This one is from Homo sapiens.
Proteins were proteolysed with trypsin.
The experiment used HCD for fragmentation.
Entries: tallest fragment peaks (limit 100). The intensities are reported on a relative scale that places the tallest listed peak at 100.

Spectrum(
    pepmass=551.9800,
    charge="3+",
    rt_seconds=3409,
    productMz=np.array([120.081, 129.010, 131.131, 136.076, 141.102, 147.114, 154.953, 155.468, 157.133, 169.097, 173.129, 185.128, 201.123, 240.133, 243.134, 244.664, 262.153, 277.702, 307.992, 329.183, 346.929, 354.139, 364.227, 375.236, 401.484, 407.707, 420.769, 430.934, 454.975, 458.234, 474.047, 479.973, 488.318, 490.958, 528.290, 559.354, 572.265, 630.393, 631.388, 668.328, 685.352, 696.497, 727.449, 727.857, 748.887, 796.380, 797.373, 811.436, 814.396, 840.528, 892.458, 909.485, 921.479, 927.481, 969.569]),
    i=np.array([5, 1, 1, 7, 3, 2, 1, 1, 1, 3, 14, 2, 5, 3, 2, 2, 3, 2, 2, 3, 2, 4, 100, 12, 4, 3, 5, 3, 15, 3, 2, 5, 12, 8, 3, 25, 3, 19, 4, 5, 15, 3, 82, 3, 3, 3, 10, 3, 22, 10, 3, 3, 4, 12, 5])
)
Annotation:
262.153	y2 +SR
375.236	y3 +L
488.318	y4 +L
244.664	y4^2+
559.354	y5 +A
630.393	y6 +A
727.449	y7 +P
364.227	y7^2+
840.528	y8 +L
420.769	y8^2+
969.569	y9 +Q[Deamidated]
201.123	b2 +SL
572.265	b5 +EQN
685.352	b6 +I
814.396	b7 +Q[Deamidated]
927.481	b8 +L
668.328	b6-NH3
796.380	b7-H2O
797.373	b7-NH3
173.129	a2
141.102	internal PA-CO
157.133	internal AL-CO
169.097	internal PA
185.128	internal AL
240.133	internal PAA
243.134	internal LE
Best match: SLEQNIQ[Deamidated]LPAALLSR (very strong, 99%)
Modified residues: deamidation on Q7
Formula: C72H124N20O24
Mass error: +5.1 ppm
Share of listed intensity explained: 79%
Cleavages seen: 10 of 14
Neutral mass: 1652.918 Da
Order taken from the database: S1-L2, E3-N5, S14-R15